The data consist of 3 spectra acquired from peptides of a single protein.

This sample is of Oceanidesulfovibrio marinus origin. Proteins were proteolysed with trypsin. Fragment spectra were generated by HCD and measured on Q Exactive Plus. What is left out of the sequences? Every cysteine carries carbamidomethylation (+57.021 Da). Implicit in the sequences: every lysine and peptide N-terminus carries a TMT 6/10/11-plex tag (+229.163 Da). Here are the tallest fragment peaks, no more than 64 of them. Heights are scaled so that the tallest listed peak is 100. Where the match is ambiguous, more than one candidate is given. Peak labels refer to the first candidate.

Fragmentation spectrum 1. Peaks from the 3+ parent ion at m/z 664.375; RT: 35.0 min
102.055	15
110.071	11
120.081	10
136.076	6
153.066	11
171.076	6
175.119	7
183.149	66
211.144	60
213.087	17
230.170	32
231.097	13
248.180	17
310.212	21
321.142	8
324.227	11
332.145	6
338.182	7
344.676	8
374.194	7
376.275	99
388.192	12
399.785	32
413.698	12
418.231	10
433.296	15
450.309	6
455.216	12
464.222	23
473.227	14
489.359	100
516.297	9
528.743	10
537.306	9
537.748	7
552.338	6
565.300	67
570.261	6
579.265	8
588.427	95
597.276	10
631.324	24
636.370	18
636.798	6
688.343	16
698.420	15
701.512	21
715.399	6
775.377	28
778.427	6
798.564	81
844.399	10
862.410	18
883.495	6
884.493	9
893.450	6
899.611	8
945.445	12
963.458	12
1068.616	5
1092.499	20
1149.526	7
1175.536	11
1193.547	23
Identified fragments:
y2+ 489.36
y1+ 376.28
y3+ 588.43
y5+ 798.56
int. PI-CO 183.15
int. PI 211.14
y5++ 399.79
cleaved tag 230.17
b6+ 775.38
b4+ 631.32
b10+ 1193.55
int. PIV 310.21
y4+ 701.51
b9+ 1092.50
b7+ 862.41
int. TE-H2O 213.09
b5+ 688.34
imm(E) 102.06
int. TE 231.10
b8-H2O+ 945.45
b8+ 963.46
b10-H2O+ 1175.54
b7-H2O+ 844.40
b3+ 516.30
y6+ 899.61
int. TET 332.15
y6++ 450.31
Candidate: TNADGSSTETPIVLK
Confidence in the match: 99%

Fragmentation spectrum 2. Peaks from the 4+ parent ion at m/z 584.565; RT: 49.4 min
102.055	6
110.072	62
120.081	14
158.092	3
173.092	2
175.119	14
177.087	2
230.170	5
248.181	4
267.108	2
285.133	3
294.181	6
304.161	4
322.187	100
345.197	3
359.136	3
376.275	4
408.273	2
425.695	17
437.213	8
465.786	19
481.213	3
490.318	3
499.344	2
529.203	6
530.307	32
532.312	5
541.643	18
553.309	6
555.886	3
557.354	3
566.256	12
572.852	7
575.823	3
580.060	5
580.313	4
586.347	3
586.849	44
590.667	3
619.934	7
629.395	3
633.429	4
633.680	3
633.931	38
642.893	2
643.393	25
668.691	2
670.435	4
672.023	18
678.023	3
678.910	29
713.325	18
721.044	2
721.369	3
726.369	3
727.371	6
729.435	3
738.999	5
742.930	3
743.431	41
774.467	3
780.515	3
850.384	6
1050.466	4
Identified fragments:
y2+ 322.19
imm(H) 110.07
b6++ 586.85
b9++ 743.43
b5++ 530.31
b8++ 678.91
b7++ 643.39
b4++ 465.79
b13+++ 672.02
y5+ 713.33
b10+++ 541.64
y6++ 425.70
imm(F) 120.08
y1+ 175.12
y4+ 566.26
y3+ 437.21
imm(E) 102.06
y6+ 850.38
int. HFEN(+0.98) 529.20
cleaved tag 230.17
p-H2O++++ 580.06
y8+ 1050.47
p-NH3++++ 580.31
b12+++ 633.68
b11+++ 590.67
y1-NH3+ 158.09
int. HF 285.13
b1+ 345.20
y7-H2O++ 481.21
int. EH 267.11
b3++ 408.27
b14+++ 721.04
Candidate: DKLDEIIAEHFEN(+0.98)FR
Confidence in the match: 99%

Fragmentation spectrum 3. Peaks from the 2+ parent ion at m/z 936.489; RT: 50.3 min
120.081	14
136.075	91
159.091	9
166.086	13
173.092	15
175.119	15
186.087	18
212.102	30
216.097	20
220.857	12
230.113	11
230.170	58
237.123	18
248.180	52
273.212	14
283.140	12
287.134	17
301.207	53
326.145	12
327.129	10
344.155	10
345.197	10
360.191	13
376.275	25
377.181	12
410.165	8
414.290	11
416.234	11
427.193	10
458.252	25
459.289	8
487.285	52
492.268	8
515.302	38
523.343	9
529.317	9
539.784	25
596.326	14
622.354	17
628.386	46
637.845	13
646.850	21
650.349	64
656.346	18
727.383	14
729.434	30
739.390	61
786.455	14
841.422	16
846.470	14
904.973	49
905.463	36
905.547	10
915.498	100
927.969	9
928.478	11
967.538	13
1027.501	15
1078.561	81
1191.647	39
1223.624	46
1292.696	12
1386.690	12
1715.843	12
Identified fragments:
b7+ 915.50
imm(Y) 136.08
b8+ 1078.56
cleaved tag 230.17
b4+ 628.39
b9+ 1191.65
b3+ 515.30
b5+ 729.43
int. AGT-H2O 212.10
y2+ 237.12
int. TNA 287.13
imm(F) 120.08
b6+ 786.46
y1+ 166.09
b10+ 1292.70
y4-H2O+ 377.18
b2+ 416.23
p-NH3++ 13C 928.48
int. AGT 230.11
int. TNAG 344.16
b1+ 345.20
p-NH3++ 927.97
Candidate: DAVLTGEYITNAGTAF
Confidence in the match: 99%

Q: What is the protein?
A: Protein translocase subunit SecD (secD, A0A6P1ZJF9).

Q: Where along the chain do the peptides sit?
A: DKLDEIIAEHFENFR (110-124), TNADGSSTETPIVLK (239-253), DAVLTGEYITNAGTAF (255-270).

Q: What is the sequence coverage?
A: 46 of its 534 residues (9%).